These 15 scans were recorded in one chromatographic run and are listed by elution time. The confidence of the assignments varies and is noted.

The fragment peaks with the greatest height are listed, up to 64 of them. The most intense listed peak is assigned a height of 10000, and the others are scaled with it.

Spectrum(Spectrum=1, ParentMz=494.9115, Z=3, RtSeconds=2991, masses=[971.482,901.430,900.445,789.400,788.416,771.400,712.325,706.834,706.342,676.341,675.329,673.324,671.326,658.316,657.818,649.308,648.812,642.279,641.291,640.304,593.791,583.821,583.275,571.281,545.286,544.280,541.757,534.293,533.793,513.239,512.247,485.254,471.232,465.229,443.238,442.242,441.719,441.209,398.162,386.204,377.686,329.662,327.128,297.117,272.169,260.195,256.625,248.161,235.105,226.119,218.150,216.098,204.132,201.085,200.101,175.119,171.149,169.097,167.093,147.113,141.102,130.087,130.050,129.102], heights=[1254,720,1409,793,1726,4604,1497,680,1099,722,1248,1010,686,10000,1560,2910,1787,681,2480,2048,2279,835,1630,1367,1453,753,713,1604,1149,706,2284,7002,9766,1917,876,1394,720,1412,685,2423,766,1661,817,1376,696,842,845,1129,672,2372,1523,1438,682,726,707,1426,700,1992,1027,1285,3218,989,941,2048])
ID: APQSQAEISEH(cam)TK, probability 90%
Peak identities:
y1-H2O 129.102
y1-NH3 130.087
a2 141.102
y1 147.113
b2 169.097
int(QA) 200.101
int(AE) 201.085
int(QS) 216.098
int(PQ) 226.119
y2 248.161
y5^2 329.662
y6-NH3^2 377.686
y6^2 386.204
int(PQSQ) 441.209
y7-H2O^2 441.719
y3 442.242
y12^3 471.232
b5 512.247
y9-NH3^2 541.757
y4 571.281
y10^2 593.791
y5-H2O 640.304
y5-NH3 641.291
y11-H2O^2 648.812
y11-NH3^2 649.308
y11^2 657.818
y5 658.316
y12^2 706.342
b7 712.325
y6 771.400
y7 900.445
y8 971.482

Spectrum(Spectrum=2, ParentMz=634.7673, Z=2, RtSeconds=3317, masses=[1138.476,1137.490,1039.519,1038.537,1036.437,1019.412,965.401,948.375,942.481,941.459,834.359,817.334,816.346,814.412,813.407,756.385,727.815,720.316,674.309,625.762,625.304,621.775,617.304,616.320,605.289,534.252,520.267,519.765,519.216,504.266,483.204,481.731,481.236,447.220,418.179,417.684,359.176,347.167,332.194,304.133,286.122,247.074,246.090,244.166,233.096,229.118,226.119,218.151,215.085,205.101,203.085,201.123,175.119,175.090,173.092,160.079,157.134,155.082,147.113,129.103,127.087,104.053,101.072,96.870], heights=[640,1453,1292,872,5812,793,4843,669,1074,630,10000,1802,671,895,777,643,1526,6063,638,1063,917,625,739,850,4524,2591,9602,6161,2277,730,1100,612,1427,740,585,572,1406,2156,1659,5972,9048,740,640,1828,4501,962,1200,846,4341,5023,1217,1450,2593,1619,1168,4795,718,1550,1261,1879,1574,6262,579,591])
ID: MTAMNN(deam)ASDNAK, probability 98%
Peak identities:
Imm-M 104.053
y1-H2O 129.103
y1 147.113
int(TA-H2O) 155.082
int(TA) 173.092
int(AM-CO) 175.090
y2-NH3 201.123
int(AM) 203.085
a2 205.101
b2-H2O 215.085
y2 218.151
b2 233.096
int(MN) 246.090
b3-H2O 286.122
b3 304.133
y3 332.194
y8^2 417.684
int(TAMN) 418.179
y4 447.220
y9^2 483.204
y5 534.252
y6 605.289
precursor-H2O^2 625.762
y7 720.316
y8-H2O 816.346
y8-NH3 817.334
y8 834.359
y9-NH3 948.375
y9 965.401
y10-NH3 1019.412
y10 1036.437
y11 1137.490

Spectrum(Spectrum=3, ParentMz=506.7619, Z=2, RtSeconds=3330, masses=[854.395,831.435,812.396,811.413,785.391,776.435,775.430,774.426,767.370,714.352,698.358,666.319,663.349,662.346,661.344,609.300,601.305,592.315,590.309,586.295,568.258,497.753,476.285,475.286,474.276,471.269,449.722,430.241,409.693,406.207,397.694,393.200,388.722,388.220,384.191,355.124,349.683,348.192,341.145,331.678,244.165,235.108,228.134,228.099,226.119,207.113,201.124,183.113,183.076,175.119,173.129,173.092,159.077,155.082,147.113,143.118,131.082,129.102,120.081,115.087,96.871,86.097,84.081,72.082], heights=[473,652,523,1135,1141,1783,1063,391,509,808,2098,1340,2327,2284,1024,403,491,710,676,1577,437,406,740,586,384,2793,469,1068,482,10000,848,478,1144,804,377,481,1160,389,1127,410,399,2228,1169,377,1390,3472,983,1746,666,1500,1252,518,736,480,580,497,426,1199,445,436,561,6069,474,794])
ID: LNSPGNPTGR, probability 99%
Peak identities:
Imm-L/I 86.097
y1 175.119
b2 228.134
y7^2 349.683
y8-H2O^2 384.191
y8^2 393.200
y4 430.241
precursor-H2O^2 497.753
y6 601.305
y7 698.358
y8 785.391

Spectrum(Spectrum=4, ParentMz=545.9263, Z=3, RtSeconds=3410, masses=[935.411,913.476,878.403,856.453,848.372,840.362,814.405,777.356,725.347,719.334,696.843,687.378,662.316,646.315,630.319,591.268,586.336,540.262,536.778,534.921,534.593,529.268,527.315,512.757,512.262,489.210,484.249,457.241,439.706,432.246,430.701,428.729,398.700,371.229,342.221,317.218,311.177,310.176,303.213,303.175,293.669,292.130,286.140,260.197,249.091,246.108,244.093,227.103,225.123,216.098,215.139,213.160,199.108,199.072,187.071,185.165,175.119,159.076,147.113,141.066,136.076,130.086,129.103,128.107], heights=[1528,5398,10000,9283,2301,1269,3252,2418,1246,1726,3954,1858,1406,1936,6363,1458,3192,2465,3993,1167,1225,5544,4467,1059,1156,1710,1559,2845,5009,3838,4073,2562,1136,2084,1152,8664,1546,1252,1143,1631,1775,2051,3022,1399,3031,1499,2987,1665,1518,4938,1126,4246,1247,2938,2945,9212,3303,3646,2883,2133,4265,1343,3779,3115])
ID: GETGSYQPETPE(cam)KR, probability 50%; else GETGSYQPETPEK(cam)R, probability 20%
Localization is not certain.
Peak identities (top candidate):
Imm-Y 136.076
a2 159.076
y1 175.119
b2 187.071
y4^2 293.669
y2 303.213
y7^2 457.241
y8-H2O^2 512.262
y8-NH3^2 512.757
y4 586.336
y10^2 646.315
y5 687.378
y12^2 725.347
y7 913.476

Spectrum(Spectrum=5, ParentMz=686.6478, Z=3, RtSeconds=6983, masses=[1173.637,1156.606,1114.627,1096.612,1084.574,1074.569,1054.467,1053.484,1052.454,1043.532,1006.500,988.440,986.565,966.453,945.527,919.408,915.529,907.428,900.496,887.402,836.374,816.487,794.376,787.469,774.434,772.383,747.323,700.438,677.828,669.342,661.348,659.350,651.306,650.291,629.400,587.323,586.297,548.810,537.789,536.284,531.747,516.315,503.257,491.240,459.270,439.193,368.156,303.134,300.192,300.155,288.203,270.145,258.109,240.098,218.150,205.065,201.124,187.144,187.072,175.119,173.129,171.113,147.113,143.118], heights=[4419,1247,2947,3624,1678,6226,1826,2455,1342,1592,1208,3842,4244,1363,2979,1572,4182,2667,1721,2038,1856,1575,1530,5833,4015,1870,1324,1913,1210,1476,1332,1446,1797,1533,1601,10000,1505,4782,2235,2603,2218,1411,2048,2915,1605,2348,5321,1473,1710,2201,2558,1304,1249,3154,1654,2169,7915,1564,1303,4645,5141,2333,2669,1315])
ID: IGEVHD(cam)GAAVTDWM(ox)AQER, probability 15%; else IGEVH(cam)DGAAVTDWM(ox)AQER, probability 15%
Localization is not certain.
Peak identities (top candidate):
a2 143.118
b2 171.113
y1 175.119
b3 300.155
y4 503.257
b5 536.284
y5-CH4SO 586.297
y5 650.291
y7-CH4SO 887.402
b9 907.428
b10 1006.500
y8 1052.454

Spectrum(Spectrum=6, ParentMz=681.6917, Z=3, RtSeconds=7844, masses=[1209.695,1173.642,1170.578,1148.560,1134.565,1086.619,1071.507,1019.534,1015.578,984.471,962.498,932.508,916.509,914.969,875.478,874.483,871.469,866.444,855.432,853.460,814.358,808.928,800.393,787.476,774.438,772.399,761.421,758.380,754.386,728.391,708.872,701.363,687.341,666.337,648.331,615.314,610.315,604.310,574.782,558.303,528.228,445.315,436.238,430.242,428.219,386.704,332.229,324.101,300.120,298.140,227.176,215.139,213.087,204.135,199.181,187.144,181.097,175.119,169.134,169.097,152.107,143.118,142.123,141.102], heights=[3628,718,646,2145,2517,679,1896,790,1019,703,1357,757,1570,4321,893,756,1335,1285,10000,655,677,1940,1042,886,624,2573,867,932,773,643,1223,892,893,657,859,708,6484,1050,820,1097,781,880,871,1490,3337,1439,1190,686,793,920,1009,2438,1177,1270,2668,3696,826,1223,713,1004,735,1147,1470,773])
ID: LTPDSIDQSAVEDQVIKK(cam), probability 70%; else LTPDSIDQSAVEDQVIK(cam)K, probability 5%
Localization is not certain.
Peak identities (top candidate):
a2 187.144
y1 204.135
b2 215.139
int(PDS) 300.120
y2 332.229
y3 445.315
int(PDSID) 528.228
y16^3 610.315
y12^2 708.872
y6 787.476
y14^2 808.928
y15^2 866.444
y16^2 914.969
y7 916.509
y8 1015.578
y9 1086.619
y10 1173.642

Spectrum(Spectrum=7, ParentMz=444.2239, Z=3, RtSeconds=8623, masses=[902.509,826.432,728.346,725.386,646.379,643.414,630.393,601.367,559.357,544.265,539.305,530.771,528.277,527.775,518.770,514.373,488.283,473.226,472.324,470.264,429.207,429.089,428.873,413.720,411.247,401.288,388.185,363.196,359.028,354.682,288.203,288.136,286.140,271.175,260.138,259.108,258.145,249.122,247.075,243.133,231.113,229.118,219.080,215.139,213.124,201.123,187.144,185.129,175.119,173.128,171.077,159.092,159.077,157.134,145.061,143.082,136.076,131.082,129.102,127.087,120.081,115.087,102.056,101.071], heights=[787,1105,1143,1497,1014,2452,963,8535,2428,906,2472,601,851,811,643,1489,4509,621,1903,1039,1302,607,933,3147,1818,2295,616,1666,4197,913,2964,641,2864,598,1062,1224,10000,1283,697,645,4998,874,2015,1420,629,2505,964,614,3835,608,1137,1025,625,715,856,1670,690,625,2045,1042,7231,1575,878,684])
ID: EFDLTWQHVR, probability 99%
Peak identities:
Imm-Q 101.071
a1 102.056
Imm-F 120.081
Imm-W 159.092
y1 175.119
a2 249.122
b2-H2O 259.108
y5-NH3^2 354.682
y5^2 363.196
y3 411.247
y6^2 413.720
y7^2 470.264
y8-H2O^2 518.770
y8^2 527.775
y8^2 iso1 528.277
y4 539.305
y5 725.386
y6 826.432

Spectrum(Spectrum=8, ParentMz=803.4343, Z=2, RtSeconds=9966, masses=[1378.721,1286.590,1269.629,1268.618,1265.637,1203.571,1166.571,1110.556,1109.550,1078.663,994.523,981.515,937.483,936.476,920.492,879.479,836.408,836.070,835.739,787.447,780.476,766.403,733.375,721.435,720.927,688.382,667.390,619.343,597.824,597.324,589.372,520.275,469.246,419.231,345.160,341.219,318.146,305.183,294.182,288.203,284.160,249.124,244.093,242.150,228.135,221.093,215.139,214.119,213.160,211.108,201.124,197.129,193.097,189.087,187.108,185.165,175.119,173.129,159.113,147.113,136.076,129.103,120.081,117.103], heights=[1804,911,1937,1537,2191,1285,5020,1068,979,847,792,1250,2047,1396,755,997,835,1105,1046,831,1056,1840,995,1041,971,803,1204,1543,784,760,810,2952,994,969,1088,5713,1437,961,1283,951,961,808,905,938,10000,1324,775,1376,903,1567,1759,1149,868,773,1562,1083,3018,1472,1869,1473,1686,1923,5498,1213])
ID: VNMLQVQVGM(ox)LASAK isolated at M+1, probability 35%
Peak identities:
y1-H2O 129.103
y1 147.113
y2-NH3 201.124
b2 214.119
y3 305.183
b3 345.160
y9 920.492

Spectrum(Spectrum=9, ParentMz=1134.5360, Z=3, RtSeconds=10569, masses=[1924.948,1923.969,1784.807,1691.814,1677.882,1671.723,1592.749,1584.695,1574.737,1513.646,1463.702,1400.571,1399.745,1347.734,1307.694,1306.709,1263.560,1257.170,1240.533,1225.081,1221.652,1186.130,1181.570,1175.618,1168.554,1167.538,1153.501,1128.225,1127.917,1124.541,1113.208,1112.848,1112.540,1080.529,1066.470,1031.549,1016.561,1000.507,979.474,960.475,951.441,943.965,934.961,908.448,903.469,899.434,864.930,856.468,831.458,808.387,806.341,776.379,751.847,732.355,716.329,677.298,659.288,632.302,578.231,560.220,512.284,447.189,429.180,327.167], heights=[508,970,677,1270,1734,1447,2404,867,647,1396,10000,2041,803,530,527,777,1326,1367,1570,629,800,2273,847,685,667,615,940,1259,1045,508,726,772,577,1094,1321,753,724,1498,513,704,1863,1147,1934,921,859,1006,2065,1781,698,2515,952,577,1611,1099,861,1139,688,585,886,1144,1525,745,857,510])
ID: FTQGYRPM(ox)EHPAALLSALC(cam)SSN(deam)GFDDEQLK isolated at M+2, probability 90%
Peak identities:
b12^2 716.329
b13^2 751.847
b14^2 808.387
b15^2 864.930
b16-H2O^2 899.434
b16^2 908.448
b17-H2O^2 934.961
b17^2 943.965
y8 951.441
b18^2 1000.507
y9 1066.470
b19^2 1080.529
y10 1153.501
b22^2 1225.081
y11 1240.533
b10 1263.560
y12 1400.571
y13 1513.646
y14 1584.695
y15 1671.723
y16 1784.807

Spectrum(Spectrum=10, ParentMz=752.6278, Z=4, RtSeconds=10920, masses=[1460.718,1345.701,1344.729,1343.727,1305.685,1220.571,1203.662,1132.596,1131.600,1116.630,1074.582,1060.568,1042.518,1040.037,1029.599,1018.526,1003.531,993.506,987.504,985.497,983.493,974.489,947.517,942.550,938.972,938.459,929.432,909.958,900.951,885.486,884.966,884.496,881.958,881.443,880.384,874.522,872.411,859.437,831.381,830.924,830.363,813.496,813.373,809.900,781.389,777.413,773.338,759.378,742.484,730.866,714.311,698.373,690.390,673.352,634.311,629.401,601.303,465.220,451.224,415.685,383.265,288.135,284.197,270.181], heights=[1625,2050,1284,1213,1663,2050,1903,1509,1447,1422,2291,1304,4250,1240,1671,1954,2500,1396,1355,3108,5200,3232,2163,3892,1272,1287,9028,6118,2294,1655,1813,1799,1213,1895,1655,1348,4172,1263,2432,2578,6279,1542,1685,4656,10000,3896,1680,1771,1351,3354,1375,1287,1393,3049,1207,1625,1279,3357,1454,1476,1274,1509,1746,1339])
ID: unknown

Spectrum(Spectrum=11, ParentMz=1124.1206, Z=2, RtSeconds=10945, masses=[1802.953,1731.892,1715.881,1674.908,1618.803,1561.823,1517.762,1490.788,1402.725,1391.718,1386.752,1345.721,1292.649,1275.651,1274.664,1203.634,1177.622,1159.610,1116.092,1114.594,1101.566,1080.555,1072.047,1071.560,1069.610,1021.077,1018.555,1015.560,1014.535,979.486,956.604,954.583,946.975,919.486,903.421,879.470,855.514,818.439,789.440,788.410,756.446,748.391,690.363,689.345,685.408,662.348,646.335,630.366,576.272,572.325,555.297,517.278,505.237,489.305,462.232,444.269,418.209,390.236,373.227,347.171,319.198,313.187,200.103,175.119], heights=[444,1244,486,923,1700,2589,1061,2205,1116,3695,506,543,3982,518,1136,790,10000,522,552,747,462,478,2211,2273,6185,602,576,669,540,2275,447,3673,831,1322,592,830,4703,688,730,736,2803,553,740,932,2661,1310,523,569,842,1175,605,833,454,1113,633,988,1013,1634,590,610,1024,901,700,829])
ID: KMLAQLAVVDPGSFSNVVATAK isolated at M+1, probability 99%
Peak identities:
int(AQ) 200.103
int(LAQ) 313.187
y3 319.198
b3 373.227
y4 390.236
b4 444.269
y5 489.305
b5-NH3 555.297
b5 572.325
b6 685.408
b7 756.446
b8 855.514
b17^2 879.470
y9-NH3 919.486
b9 954.583
b10 1069.610
y12-H2O 1159.610
y12 1177.622
y13 1292.649
y14 1391.718
y15 1490.788
y16 1561.823
y17 1674.908
y18 1802.953

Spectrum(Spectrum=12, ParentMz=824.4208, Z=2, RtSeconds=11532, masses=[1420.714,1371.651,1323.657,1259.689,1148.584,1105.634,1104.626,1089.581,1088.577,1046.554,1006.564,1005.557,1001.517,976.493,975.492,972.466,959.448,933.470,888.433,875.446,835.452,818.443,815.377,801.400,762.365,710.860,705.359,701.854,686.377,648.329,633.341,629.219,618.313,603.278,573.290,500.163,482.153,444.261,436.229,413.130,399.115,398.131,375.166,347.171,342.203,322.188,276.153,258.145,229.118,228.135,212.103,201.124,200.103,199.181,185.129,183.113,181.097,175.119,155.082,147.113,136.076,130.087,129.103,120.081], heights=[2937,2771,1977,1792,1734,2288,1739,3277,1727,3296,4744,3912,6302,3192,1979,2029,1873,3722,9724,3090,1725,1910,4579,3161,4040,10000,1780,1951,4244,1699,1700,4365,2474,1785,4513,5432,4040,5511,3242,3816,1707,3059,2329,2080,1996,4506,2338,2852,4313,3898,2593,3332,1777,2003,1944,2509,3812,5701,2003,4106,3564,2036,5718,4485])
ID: LNPGGYLDIENW(ox)LK, probability 70%
Peak identities:
y1-H2O 129.103
y1-NH3 130.087
Imm-Y 136.076
y1 147.113
int(PGG) 212.103
b2 228.135
int(LDI) 342.203
int(PGGY) 375.166
y3-H2O 444.261
int(PGGYLD) 603.278
y12-H2O^2 701.854
y5 705.359
y12^2 710.860
y6 818.443
y7 933.470
y8 1046.554
y11 1323.657
y12 1420.714

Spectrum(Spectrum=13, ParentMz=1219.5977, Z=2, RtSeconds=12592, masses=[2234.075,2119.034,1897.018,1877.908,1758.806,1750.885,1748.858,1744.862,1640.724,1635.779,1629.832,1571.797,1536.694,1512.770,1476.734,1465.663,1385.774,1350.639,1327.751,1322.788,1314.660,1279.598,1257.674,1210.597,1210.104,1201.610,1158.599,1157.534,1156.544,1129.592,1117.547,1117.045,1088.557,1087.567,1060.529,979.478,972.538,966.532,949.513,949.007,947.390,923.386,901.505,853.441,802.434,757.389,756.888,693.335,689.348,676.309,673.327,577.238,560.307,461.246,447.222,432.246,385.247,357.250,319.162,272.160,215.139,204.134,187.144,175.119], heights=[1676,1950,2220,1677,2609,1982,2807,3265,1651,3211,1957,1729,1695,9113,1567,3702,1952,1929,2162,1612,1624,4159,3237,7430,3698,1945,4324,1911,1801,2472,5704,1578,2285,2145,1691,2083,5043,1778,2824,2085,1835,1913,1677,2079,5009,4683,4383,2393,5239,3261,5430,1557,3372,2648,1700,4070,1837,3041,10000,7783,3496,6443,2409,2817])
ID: GFGFANVDDEKVADAVIEQLN(deam)GK isolated at M+1, probability 90%
Peak identities:
y2 204.134
y3 319.162
y4 432.246
y5 560.307
b6-NH3 577.238
b7-NH3 676.309
y6 689.348
b7 693.335
y7 802.434
y8 901.505
b9 923.386
y9 972.538
y18^2 979.478
y10 1087.567
y20^2 1088.557
y21^2 1117.045
b21^2 1117.547
y11 1158.599
precursor-H2O^2 1210.104
precursor-NH3^2 1210.597
y12 1257.674
b12 1279.598
b13 1350.639
y13 1385.774
b14 1465.663
b15 1536.694
y15 1629.832
b16 1635.779
y16 1744.862
b17 1748.858
b18 1877.908
b20 2119.034
b21 2234.075

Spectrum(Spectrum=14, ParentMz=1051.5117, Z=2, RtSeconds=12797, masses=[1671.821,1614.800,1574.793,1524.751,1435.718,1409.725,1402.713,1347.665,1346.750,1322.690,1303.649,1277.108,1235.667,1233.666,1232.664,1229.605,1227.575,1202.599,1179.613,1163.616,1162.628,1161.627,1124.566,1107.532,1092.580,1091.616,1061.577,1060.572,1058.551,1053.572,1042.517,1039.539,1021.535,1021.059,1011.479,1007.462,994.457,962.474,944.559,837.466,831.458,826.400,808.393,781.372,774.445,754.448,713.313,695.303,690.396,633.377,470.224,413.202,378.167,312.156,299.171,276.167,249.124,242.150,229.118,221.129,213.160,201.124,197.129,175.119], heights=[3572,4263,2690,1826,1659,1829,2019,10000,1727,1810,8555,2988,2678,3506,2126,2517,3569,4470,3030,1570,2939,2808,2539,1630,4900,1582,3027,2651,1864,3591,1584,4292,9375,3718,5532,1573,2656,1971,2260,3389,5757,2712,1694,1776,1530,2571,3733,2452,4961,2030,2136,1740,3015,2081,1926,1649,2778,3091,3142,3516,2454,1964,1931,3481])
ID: VETTGPDVTYW(ox)FGPFLTR, probability 90%
Peak identities:
y1 175.119
a2 201.124
b2 229.118
y2 276.167
b3-H2O 312.156
b4-H2O 413.202
b5-H2O 470.224
y5 633.377
y6 690.396
b8-H2O 781.372
y7 837.466
y8-H2O 1021.535
y8 1039.539
precursor-H2O^2 1042.517
y9 1202.599
y10 1303.649
y11 1402.713
y13 1614.800
y14 1671.821

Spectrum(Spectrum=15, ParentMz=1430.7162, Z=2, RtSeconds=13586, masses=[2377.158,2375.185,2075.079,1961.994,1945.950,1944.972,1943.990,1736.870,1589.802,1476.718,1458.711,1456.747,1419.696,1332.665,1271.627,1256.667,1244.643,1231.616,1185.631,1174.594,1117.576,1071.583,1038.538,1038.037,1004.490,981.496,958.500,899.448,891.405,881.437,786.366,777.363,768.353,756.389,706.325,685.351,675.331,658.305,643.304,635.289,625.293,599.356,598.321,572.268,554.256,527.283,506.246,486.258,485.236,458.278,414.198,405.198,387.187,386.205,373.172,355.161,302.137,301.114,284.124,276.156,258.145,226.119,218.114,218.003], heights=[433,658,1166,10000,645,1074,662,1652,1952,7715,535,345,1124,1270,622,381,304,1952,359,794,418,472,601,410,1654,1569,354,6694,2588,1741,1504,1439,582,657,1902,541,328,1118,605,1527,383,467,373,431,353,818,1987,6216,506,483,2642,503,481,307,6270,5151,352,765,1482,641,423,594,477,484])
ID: (carb)-TASALNGQLPQFIGSTGGLLNAAETEEK, probability 75%
Peak identities:
int(PQ) 226.119
y2-H2O 258.145
y2 276.156
int(AET-H2O) 284.124
int(AET) 302.137
int(AAET) 373.172
int(SALN) 386.205
y3-H2O 387.187
y3 405.198
y4 506.246
y5 635.289
y6 706.325
y7 777.363
y8 891.405
y19^2 981.496
y9 1004.490
y20^2 1038.037
y20^2 iso1 1038.538
y10 1117.576
y11 1174.594
y12 1231.616
b12 1271.627
y13 1332.665
y14 1419.696
y15-H2O 1458.711
y15 1476.718
y16 1589.802
y17 1736.870
y19-NH3 1944.972
y19 1961.994
y20 2075.079

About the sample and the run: Experimental condition: organism: Synechococcus; treatment: cyanophage infection. Digestion enzyme: trypsin. Fragmentation: HCD; instrument: Q Exactive.